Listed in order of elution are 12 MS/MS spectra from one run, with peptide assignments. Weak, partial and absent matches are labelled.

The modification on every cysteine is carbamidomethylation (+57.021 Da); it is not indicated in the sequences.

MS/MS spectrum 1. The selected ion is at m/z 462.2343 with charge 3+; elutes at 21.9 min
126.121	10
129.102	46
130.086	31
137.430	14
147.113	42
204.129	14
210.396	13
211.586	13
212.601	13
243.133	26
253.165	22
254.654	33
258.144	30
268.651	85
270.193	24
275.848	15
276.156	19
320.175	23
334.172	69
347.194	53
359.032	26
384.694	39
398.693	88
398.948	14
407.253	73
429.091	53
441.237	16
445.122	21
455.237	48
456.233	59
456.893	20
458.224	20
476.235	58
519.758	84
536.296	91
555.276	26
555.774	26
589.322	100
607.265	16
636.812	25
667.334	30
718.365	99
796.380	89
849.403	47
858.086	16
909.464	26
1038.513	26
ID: IRHEMELEAEK
Certainty: 99%
Next best: none
Error: -0.4 ppm
Share of listed intensity explained: 79%
Organism: Ferrimicrobium acidiphilum
Labelled peaks:
129.102,y1-H2O
130.086,y1-NH3
147.113,y1
204.129,b3(2+)
243.133,int EL
253.165,b2-NH3
258.144,y2-H2O
268.651,b4(2+)
270.193,b2
276.156,y2
334.172,b5(2+)
347.194,y3
398.693,b6(2+)
407.253,b3
455.237,b7(2+)
456.233,prec-H2O(3+)
458.224,y4-H2O
476.235,y4
519.758,b8(2+)
536.296,b4
555.276,b9(2+)
555.774,b9(2+) 13C
589.322,y5
667.334,b5
718.365,y6
796.380,b6
849.403,y7
909.464,b7
1038.513,b8

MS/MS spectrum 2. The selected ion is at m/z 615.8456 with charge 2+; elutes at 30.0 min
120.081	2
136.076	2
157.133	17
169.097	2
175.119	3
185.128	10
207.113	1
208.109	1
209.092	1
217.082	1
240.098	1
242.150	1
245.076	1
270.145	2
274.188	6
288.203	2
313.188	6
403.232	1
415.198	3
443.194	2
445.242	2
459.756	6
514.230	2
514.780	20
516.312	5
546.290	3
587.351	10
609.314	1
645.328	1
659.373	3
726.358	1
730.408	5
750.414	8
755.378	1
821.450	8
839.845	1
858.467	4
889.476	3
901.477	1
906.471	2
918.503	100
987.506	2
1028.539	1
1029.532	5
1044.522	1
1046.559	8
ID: AIQPAYALEVR
Certainty: 99%
Next best: none
Error: -0.1 ppm
Share of listed intensity explained: 81%
Organism: Ferrimicrobium acidiphilum
Labelled peaks:
136.076,immonium Y
157.133,a2
169.097,int PA
175.119,y1
185.128,b2
242.150,int IQ
274.188,y2
313.188,b3
403.232,y3
459.756,y8(2+)
514.780,y9-H2O(2+)
516.312,y4
587.351,y5
645.328,int PAYALE
750.414,y6
821.450,y7
901.477,y8-NH3
918.503,y8
1029.532,y9-NH3
1046.559,y9

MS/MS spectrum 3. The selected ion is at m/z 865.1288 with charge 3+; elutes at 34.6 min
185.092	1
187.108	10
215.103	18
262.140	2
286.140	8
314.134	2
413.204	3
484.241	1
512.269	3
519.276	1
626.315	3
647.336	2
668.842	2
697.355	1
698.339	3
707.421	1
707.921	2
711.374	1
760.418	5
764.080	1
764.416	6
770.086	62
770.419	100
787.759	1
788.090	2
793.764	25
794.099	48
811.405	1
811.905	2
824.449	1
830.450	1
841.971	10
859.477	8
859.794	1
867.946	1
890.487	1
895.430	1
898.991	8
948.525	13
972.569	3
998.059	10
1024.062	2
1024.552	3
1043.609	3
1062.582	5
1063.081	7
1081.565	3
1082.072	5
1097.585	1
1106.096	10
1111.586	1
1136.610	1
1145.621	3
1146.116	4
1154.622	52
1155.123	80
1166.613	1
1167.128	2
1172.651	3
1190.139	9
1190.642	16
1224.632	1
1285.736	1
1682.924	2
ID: DVAPSEVVNPGDKIEALVLQKEDK
Certainty: 99%
Next best: none
Error: -0.0 ppm
Share of listed intensity explained: 92%
Organism: Ferrimicrobium acidiphilum
Labelled peaks:
187.108,a2
215.103,b2
262.140,y2
286.140,b3
314.134,int PSE
413.204,int PSEV
512.269,int PSEVV
519.276,y4
626.315,int PSEVVN
647.336,y5
698.339,b7
707.421,y12(2+)
707.921,y12(2+) 13C
711.374,b14(2+)
760.418,y6
770.086,y21(3+)
770.419,y21(3+) 13C
793.764,y22(3+)
794.099,y22(3+) 13C
811.405,b16(2+)
811.905,b16(2+) 13C
841.971,y15(2+)
867.946,b17(2+)
898.991,y16(2+)
948.525,y17(2+)
972.569,y8
998.059,y18(2+)
1043.609,y9
1062.582,y19(2+)
1063.081,y19(2+) 13C
1097.585,y20-NH3(2+)
1106.096,y20(2+)
1145.621,y21-H2O(2+)
1146.116,y21-NH3(2+)
1154.622,y21(2+)
1155.123,y21(2+) 13C
1166.613,b22(2+)
1172.651,y10
1190.139,y22(2+)
1190.642,y22(2+) 13C
1285.736,y11
1682.924,y15

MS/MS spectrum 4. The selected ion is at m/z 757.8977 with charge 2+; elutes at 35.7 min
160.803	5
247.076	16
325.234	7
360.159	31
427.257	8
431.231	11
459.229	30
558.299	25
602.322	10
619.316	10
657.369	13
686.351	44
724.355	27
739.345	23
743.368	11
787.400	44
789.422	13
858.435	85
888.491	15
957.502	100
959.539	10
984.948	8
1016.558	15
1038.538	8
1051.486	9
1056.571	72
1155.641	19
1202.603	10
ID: MDIVVVATPELGDR
Certainty: 99%
Next best: none
Error: -0.1 ppm
Share of listed intensity explained: 73%
Organism: Ferrimicrobium acidiphilum
Labelled peaks:
247.076,b2
360.159,b3
427.257,int DIVV
431.231,a4
459.229,b4
558.299,b5
657.369,b6
686.351,y6
787.400,y7
858.435,y8
957.502,y9
1056.571,y10
1155.641,y11

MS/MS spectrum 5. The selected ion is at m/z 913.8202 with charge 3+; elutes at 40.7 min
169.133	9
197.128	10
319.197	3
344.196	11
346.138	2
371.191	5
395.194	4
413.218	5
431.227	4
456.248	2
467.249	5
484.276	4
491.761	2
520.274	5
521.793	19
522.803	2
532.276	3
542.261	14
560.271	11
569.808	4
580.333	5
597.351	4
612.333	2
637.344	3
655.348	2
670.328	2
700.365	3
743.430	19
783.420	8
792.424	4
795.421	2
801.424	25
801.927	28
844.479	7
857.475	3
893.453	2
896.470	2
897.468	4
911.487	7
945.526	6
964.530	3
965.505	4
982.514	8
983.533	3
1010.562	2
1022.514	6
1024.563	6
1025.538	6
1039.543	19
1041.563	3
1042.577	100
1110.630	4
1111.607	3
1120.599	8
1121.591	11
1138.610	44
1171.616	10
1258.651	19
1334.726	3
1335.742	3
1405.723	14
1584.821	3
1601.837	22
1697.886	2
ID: QLEILGEQAGVPVFSEPTTPVEVATK
Certainty: 99%
Next best: none
Error: +0.3 ppm
Share of listed intensity explained: 84%
Organism: Ferrimicrobium acidiphilum
Labelled peaks:
169.133,int VP-CO
197.128,int VP
319.197,y3
344.196,int PVF
371.191,b3
431.227,int PVFS
467.249,b4-NH3
484.276,b4
521.793,y10(2+)
560.271,int PVFSE
580.333,b5-NH3
743.430,y7
783.420,b7
792.424,y15-H2O(2+)
801.424,y15(2+)
801.927,y15(2+) 13C
844.479,y8
911.487,b8
945.526,y9
965.505,b9-NH3
982.514,b9
1022.514,b10-NH3
1024.563,y10-H2O
1025.538,y10-NH3
1039.543,b10
1042.577,y10
1120.599,b11-H2O
1121.591,b11-NH3
1138.610,b11
1171.616,y11
1258.651,y12
1334.726,b13
1405.723,y13
1584.821,y15-NH3
1601.837,y15
1697.886,b16

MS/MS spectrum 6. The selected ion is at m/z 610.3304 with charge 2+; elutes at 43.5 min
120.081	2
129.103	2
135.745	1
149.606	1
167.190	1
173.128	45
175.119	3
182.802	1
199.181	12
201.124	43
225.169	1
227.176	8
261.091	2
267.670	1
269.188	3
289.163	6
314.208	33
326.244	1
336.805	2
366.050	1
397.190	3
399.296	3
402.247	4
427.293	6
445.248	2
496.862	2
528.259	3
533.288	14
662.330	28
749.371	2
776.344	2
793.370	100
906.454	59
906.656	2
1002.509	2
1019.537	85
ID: TVLIMEMINR
Certainty: 99%
Next best: none
Error: -0.2 ppm
Share of listed intensity explained: 94%
Organism: Ferrimicrobium acidiphilum
Labelled peaks:
173.128,a2
175.119,y1
199.181,int LI-CO
201.124,b2
227.176,int LI
261.091,int ME
289.163,y2
314.208,b3
326.244,int VLI
397.190,y6(2+)
399.296,a4
402.247,y3
427.293,b4
533.288,y4
662.330,y5
776.344,y6-NH3
793.370,y6
906.454,y7
1002.509,y8-NH3
1019.537,y8

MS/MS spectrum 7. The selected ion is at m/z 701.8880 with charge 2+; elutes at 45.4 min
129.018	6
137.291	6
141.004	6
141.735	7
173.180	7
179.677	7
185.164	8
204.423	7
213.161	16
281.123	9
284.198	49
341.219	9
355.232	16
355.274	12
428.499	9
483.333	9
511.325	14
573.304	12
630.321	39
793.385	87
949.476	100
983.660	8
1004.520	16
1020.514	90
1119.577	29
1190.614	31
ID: VLAVAGVYGPNASGK
Certainty: 99%
Next best: none
Error: -0.1 ppm
Share of listed intensity explained: 82%
Organism: Ferrimicrobium acidiphilum
Labelled peaks:
185.164,a2
213.161,b2
284.198,b3
355.232,int LAVA
483.333,a6
511.325,b6
573.304,y6
630.321,y7
793.385,y8
949.476,y10
1020.514,y11
1119.577,y12
1190.614,y13

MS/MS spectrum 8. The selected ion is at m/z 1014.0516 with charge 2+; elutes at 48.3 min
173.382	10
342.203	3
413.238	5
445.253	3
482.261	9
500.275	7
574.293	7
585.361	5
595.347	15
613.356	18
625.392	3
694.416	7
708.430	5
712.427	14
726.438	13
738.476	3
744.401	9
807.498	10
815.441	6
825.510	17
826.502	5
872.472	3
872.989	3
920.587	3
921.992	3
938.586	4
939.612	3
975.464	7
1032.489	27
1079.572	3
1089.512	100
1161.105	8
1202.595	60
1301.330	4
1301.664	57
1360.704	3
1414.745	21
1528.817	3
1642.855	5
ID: ISLADLIVLGGCAGIEQAAR
Certainty: 99%
Next best: none
Error: +0.3 ppm
Share of listed intensity explained: 85%
Organism: Ferrimicrobium acidiphilum
Labelled peaks:
342.203,int DLI
413.238,int LADL
445.253,y4
482.261,b5-H2O
500.275,b5
574.293,y5
585.361,a6
595.347,b6-H2O
613.356,b6
708.430,b7-H2O
726.438,b7
744.401,y7
807.498,b8-H2O
815.441,y8
825.510,b8
920.587,b9-H2O
938.586,b9
975.464,y9
1032.489,y10
1089.512,y11
1202.595,y12
1301.664,y13
1414.745,y14
1642.855,y16

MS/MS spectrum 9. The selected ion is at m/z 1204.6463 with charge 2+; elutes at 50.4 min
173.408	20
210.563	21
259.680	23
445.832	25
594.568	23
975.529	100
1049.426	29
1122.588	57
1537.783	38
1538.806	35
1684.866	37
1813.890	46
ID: VLTPAIEFTSNLFPYLVQAER
Certainty: 90%
Next best: none
Error: -0.3 ppm
Share of listed intensity explained: 61%
Organism: Ferrimicrobium acidiphilum
Labelled peaks:
975.529,y8
1122.588,y9
1537.783,y13
1684.866,y14
1813.890,y15

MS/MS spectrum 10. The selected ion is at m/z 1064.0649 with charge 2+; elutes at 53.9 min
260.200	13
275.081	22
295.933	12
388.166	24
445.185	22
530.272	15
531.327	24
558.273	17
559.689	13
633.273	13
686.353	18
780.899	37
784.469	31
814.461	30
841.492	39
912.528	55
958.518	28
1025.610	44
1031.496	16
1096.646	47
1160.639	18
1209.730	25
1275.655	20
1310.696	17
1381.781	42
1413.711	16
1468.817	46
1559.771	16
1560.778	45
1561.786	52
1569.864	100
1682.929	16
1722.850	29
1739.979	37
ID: CNIGITSGDIALAGGPVGIVSR
Certainty: 99%
Next best: none
Error: -0.1 ppm
Share of listed intensity explained: 61%
Organism: Ferrimicrobium acidiphilum
Labelled peaks:
275.081,b2
388.166,b3
445.185,b4
531.327,y5
558.273,b5
784.469,y8
841.492,y9
912.528,y10
1025.610,y11
1031.496,b10
1096.646,y12
1209.730,y13
1381.781,y15
1468.817,y16
1569.864,y17
1682.929,y18
1739.979,y19

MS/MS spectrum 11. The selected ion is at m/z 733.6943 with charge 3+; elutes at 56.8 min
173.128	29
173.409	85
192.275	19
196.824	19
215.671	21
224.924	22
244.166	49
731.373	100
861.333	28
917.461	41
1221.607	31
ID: SIEDLFEFGLMSVGAFPDPK
Certainty: 60%
Next best: none
Labelled peaks:
173.128,a2
244.166,y2
731.373,y7
917.461,y9

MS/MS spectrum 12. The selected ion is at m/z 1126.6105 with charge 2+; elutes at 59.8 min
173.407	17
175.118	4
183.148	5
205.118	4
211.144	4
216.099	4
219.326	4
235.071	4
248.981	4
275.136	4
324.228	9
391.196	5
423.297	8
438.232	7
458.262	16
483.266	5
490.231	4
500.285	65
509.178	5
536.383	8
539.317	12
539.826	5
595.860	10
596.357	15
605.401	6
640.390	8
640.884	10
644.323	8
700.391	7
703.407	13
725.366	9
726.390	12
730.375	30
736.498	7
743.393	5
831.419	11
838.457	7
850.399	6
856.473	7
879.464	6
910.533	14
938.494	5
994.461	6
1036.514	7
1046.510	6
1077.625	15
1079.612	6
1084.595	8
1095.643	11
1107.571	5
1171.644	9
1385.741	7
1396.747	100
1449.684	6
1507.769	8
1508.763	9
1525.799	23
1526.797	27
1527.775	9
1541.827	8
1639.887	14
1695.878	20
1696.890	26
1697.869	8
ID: VLSGSLGLEPQSSSPLSIPIDR
Certainty: 90%
Next best: none
Error: +0.2 ppm
Share of listed intensity explained: 48%
Organism: Ferrimicrobium acidiphilum
Labelled peaks:
175.118,y1
324.228,int IPI
500.285,y4
539.317,b6-H2O
700.391,y6
838.457,b9-H2O
856.473,b9
910.533,y8
1084.595,y10
1171.644,y11
1396.747,y13
1507.769,y14-H2O
1508.763,y14-NH3
1525.799,y14
1526.797,y14 13C
1695.878,y16
1696.890,y16 13C

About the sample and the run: Source organism: Ferrimicrobium acidiphilum DSM 19497. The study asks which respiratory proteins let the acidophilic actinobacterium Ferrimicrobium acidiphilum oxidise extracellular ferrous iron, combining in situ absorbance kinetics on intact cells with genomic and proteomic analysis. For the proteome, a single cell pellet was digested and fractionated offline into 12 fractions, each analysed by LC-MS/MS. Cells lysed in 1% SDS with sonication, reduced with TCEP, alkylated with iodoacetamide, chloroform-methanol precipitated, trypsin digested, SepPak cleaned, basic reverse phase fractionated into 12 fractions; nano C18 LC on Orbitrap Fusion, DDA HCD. Sample details: strain: DSM 19497; material: cells. Enzymatic digestion was performed using trypsin. Instrument: Orbitrap Fusion (fragmentation by HCD).